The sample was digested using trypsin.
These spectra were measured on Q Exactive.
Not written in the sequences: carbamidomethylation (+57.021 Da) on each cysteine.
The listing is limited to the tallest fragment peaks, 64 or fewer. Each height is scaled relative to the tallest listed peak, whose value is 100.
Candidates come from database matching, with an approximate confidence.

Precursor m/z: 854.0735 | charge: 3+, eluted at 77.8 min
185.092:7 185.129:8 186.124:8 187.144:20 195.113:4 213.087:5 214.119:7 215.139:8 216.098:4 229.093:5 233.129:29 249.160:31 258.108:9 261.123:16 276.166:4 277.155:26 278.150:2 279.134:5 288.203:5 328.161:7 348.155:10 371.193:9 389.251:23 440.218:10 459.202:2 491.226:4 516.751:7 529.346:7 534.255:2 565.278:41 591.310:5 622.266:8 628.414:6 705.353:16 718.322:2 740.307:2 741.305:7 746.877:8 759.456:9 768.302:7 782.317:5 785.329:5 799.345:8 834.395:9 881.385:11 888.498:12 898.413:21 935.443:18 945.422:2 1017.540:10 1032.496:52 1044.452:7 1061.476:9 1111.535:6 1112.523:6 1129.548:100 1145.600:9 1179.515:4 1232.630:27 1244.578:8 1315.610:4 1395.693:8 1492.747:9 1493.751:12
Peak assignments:
- y_2 +TR, 276.166
- y_3 +I, 389.251
- y_5 +SD, 591.310
- y_6 +N, 705.353
- y_7 +E, 834.395
- y_8 +T, 935.443
- y_9 +P, 1032.496
- y_9 2+, 516.751
- y_10 +P, 1129.548
- y_10 2+, 565.278
- y_11 +D, 1244.578
- y_12 +A, 1315.610
- b_2 +IY, 277.155
- b_3 +Y, 440.218
- b_6 +MNN, 799.345
- b_7 +V, 898.413
- b_8 +Y, 1061.476
- y_3-H2O 2+, 186.124
- y_10-H2O, 1111.535
- y_10-NH3, 1112.523
- b_6-NH3, 782.317
- b_7-NH3, 881.385
- b_8-NH3, 1044.452
- a_2, 249.160
- int. DP-CO, 185.092
- int. LA, 185.129
- int. IT-CO, 187.144
- int. PP, 195.113
- int. DP, 213.087
- int. NV, 214.119
- int. IT, 215.139
- int. NN, 229.093
- int. AAD, 258.108
- int. NNV, 328.161
- int. LAAD, 371.193
- int. MNNV, 459.202
- int. NNVY, 491.226
Candidate peptides: {"IYYMNNVYLAADPPTENSDITR": 0.99}
Modifications: none
Calculated monoisotopic mass: 2559.1952 Da
Precursor error: +1.4 ppm
Share of listed intensity explained: 70%
Neutral mass: 2559.199 Da